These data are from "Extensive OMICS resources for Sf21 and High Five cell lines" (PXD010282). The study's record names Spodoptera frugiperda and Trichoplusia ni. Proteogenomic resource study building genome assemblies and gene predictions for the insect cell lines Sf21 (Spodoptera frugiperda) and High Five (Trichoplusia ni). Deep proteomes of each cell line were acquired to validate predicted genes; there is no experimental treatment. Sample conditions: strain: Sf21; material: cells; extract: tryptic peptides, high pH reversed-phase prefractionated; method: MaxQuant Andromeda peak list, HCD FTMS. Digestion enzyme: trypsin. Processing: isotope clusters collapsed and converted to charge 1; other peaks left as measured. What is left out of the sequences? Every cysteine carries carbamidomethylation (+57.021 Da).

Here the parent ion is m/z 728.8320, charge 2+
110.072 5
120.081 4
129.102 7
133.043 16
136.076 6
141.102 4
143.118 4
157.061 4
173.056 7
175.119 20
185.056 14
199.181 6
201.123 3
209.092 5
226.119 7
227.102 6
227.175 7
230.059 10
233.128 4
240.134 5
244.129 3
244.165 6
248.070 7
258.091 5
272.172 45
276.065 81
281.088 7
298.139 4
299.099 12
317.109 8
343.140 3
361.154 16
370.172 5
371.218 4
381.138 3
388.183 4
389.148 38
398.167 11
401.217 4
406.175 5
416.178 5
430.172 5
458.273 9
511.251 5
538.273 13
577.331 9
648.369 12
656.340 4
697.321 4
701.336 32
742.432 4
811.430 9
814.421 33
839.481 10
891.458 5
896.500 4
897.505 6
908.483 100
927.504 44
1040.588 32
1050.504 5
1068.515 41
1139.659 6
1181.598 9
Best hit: CDICPYASTTLR - firm
Modifications: only the fixed ones | Formula: C60H97N17O21S2 | Mass error: +0.6 ppm | Explained intensity: 46% | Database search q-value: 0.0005 | Source protein: Uncharacterized protein LOC118269236 isoform X1 (LOC118269236, A0A9R0E8B2) | Position in protein: 1219-1230 | Species: Spodoptera frugiperda | Neutral mass: 1455.649 Da | Stretches of unproven order: C1-D2, S8-L11
Explained peaks: 133.043 -> a1 | 136.076 -> imm. Y | 175.119 -> y1 | 248.070 -> a2 | 258.091 -> internal-CP | 276.065 -> b2 | 361.154 -> a3 | 389.148 -> b3 | 577.331 -> y5 | 648.369 -> y6 | 811.430 -> y7 | 891.458 -> y8-NH3 | 908.483 -> y8 | 1050.504 -> y9-H2O | 1068.515 -> y9 | 1181.598 -> y10